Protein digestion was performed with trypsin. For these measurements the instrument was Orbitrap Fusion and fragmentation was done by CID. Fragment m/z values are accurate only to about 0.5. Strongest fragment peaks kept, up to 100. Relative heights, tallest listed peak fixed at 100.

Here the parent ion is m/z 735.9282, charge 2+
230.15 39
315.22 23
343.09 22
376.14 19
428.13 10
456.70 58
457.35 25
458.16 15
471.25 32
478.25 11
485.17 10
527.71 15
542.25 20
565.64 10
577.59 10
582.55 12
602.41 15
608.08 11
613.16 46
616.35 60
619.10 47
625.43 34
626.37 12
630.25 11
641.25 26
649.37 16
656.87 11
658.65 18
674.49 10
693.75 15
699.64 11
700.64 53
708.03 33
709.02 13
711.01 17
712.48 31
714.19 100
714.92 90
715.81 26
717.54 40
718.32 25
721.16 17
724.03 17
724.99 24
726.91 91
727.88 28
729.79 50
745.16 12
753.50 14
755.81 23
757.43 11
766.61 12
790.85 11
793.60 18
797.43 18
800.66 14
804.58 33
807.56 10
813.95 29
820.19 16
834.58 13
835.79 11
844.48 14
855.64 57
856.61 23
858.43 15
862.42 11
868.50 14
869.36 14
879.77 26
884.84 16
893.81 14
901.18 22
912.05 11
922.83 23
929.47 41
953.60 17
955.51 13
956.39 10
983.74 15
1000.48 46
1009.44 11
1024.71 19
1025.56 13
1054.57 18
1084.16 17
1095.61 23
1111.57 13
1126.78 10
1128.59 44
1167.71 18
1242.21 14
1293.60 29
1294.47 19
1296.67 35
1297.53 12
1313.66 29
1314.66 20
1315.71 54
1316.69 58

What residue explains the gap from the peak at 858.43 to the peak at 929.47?
The separation is 71.04, consistent with alanine (A) at residue mass 71.04.

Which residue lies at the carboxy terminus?
The residue is arginine (R).

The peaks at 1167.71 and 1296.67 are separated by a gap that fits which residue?
Observed 128.96, residue mass 129.04, matched to glutamate (E).

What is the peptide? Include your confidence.
[TMT6plex]-LQAALEQALER
Est. probability: 99%

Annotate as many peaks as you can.
315.22 [a1] | 343.09 [b1] | 471.25 [b2] | 542.25 [b3] | 616.35 [y5] | 726.91 [prec-H2O(2+)] | 858.43 [y7] | 929.47 [y8] | 1000.48 [y9] | 1054.57 [b8] | 1111.57 [y10-NH3] | 1128.59 [y10] | 1167.71 [b9] | 1296.67 [b10] | 1297.53 [b10 iso1]

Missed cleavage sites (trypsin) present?
None.